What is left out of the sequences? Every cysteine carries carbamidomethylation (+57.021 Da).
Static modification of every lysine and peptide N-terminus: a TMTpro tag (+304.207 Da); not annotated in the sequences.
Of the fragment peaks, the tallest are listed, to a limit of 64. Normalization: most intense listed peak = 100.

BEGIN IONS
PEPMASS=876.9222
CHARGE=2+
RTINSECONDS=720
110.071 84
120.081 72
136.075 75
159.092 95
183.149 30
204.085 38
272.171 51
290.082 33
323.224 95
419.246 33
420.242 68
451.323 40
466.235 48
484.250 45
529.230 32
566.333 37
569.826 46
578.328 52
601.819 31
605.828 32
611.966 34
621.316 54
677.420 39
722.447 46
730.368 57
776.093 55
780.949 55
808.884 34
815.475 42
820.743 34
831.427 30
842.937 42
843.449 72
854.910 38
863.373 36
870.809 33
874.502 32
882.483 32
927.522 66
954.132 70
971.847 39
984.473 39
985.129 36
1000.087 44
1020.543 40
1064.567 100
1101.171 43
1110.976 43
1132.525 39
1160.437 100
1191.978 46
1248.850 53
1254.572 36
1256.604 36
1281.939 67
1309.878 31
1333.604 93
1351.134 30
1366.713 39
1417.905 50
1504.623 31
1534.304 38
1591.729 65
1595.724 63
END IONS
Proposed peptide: DFYLCEMAFPR
Conf.: high
Competing matches: -
Formula: C74[13C]7H118N16[15N]2O21S2
Precursor error: -2.1 ppm
Matched intensity: 20%
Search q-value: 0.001
Precursor neutral mass: 1751.830 Da
Stretches of unproven order: F2-Y3, C5-E6, M7-A8, P10-R11
Ions assigned: {"272.171": "y2", "419.246": "y3", "621.316": "y5", "1333.604": "y10", "420.242": "b1", "730.368": "b3", "843.449": "b4", "1132.525": "b6", "120.081": "imm(F)", "136.075": "imm(Y)"}

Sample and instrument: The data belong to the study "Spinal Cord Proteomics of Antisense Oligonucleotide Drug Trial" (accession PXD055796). The biological source of the sample is Homo sapiens. Sample conditions: run type: fraction series; material: spinal cord tissue; extract: high-pH reversed-phase peptide fraction; fraction: 86. The digesting enzyme was trypsin. Recorded with HCD fragmentation (instrument: Orbitrap Astral).